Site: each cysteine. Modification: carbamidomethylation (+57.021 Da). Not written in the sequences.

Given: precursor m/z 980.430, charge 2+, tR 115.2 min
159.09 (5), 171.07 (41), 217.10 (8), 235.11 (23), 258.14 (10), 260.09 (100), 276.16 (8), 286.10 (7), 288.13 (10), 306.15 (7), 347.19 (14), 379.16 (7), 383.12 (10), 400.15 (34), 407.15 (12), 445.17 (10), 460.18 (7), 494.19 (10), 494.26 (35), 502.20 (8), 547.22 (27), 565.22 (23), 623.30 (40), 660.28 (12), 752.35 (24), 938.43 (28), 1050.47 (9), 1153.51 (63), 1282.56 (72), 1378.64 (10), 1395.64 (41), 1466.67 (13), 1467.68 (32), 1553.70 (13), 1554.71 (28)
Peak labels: 276.16 = y2 +EK, 347.19 = y3 +A, 494.26 = y4 +F, 623.30 = y5 +E, 752.35 = y6 +E, 938.43 = y7 +W, 1153.51 = y9 +SQ, 1282.56 = y10 +E, 1395.64 = y11 +L, 1466.67 = y12 +A, 1553.70 = y13 +S, 260.09 = b3 +SGD, 407.15 = b4 +F, 494.19 = b5 +S, 565.22 = b6 +A, 258.14 = y2-H2O, 547.22 = b6-H2O, 379.16 = a4, 217.10 = internal FS-H2O, 235.11 = internal FS, 288.13 = internal FSA-H2O, 306.15 = internal FSA, 445.17 = internal WEE, 159.09 = immonium W
Candidates, best first:
1. SGDFSALESQWEEFAEK [99%]
Modified residues: none
Explained intensity: 75%
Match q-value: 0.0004
From protein: Uncharacterized protein (THAPSDRAFT_24034, B8C8H0)
Stretches of unproven order: S1-D3, S9-Q10, E16-K17

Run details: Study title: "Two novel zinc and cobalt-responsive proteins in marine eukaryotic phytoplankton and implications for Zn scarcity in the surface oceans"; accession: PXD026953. The study asks how marine diatoms respond at the proteome level to scarce zinc and cobalt, and identifies two Zn/Co responsive proteins (ZCRP-A and ZCRP-B). In this dataset, Thalassiosira pseudonana cultures grown with added zinc (no cobalt) or with a range of added cobalt (no zinc) were analysed by label-free global proteomics. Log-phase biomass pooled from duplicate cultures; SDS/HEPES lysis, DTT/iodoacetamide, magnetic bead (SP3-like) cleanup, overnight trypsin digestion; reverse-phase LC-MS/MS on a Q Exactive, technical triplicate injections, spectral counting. Protease used: trypsin. Tandem mass spectra were obtained on Q Exactive.